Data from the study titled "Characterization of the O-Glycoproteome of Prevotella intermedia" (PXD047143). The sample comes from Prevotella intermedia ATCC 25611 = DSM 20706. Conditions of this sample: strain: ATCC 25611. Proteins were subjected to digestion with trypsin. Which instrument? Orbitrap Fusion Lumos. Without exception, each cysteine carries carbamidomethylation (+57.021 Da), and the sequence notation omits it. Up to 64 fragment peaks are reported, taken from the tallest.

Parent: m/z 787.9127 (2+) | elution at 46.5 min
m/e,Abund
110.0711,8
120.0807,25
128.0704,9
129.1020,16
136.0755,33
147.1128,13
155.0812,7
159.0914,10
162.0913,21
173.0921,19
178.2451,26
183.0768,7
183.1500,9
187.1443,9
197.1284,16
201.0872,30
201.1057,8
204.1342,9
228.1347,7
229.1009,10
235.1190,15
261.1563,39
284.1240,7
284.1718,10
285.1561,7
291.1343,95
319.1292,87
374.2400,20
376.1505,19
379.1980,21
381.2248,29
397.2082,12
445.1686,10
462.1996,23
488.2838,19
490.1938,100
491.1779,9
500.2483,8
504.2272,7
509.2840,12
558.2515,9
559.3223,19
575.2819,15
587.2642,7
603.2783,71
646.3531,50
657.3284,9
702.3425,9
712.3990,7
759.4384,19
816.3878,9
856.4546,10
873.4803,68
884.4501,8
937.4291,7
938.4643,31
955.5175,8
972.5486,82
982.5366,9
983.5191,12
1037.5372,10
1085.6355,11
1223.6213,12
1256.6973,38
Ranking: {"[Delta:H(2)C(2)]-YEGNIVNISANIGGK": 0.85, "something unlisted": 0.15}
Monoisotopic mass: 1573.8100 Da; Precursor mass error: +0.5 ppm; Explained intensity: 67%; Bonds covered: 13 of 14; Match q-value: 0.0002; Neutral mass: 1573.811 Da
Annotation: 490.1938 (b4) | 291.1343 (a2) | 319.1292 (b2) | 972.5486 (y10) | 603.2783 (b5) | 873.4803 (y9) | 646.3531 (y7) | 261.1563 (y3) | 1256.6973 (y13) | 136.0755 (Imm-Y) | 462.1996 (a4) | 162.0913 (a1) | 374.2400 (y4) | 376.1505 (b3) | 759.4384 (y8) | 488.2838 (y5) | 559.3223 (y6) | 129.1020 (y1-H2O) | 575.2819 (a5) | 147.1128 (y1) | 1085.6355 (y11) | 856.4546 (y9-NH3) | 204.1342 (y2) | 702.3425 (b6) | 816.3878 (b7) | 955.5175 (y10-NH3) | 285.1561 (int(GNI)) | 228.1347 (int(NI))